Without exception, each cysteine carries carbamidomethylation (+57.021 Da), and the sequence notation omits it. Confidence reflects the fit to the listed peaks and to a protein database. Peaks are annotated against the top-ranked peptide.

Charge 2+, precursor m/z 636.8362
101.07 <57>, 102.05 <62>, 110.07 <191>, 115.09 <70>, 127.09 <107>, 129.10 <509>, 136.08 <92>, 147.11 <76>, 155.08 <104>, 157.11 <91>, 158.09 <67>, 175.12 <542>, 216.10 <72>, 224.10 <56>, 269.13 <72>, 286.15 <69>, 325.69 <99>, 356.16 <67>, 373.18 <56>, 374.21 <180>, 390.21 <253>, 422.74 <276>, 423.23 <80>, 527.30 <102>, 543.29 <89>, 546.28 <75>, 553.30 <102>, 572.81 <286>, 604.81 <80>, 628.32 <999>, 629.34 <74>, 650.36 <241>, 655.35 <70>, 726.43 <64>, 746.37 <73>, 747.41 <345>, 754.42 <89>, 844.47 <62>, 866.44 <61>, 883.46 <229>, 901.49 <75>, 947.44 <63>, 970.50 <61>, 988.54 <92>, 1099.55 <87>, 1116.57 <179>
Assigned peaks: 175.12 -> y1, 390.21 -> y3, 746.37 -> y6, 1116.57 -> y10, 527.30 -> b5, 655.35 -> b6, 754.42 -> b7, 883.46 -> b8, 970.50 -> b9, 157.11 -> y1-H2O, 158.09 -> y1-NH3, 286.15 -> y2-NH3, 373.18 -> y3-NH3, 1099.55 -> y10-NH3, 866.44 -> b8-NH3, 726.43 -> a7, 628.32 -> precursor-NH3 2+, 216.10 -> SQ internal, 101.07 -> imm(Q), 102.05 -> imm(E)
Interpretation: RGLAEQVESQR, 0.99
PTMs: none; Calculated mass: 1271.6582 Da; Source protein: Myosin motor domain-containing protein (DPMN_026642, A0A9D4RDQ0); Location: 1428-1438; Species: Dreissena polymorpha; Measured neutral mass: 1271.658 Da; Order taken from the database: G2-E5
Probable second peptide in the scan: STPSGPPPPPPSR [z=2] - 650.36 -> y6, 747.41 -> y7, 844.47 -> y8, 901.49 -> y9

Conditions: Species: Dreissena polymorpha. Digestion was done with trypsin. Spectra were acquired on Q Exactive.